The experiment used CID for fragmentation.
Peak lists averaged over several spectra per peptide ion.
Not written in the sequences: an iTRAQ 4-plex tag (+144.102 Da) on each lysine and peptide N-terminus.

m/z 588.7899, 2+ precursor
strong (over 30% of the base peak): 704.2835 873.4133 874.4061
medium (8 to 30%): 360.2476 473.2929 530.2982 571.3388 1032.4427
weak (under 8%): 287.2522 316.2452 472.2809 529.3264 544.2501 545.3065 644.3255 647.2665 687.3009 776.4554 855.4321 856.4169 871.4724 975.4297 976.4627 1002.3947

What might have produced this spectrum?
GTGIGGGNDER, 99%

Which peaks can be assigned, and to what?
- 873.4133: b9
- 874.4061: y9
- 704.2835: y7
- 473.2929: b4
- 530.2982: b5
- 647.2665: y6
- 855.4321: b9-H2O
- 975.4297: y10
- 856.4169: b9-NH3
- 644.3255: b7

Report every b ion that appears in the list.
b4, b5, b7 and b9.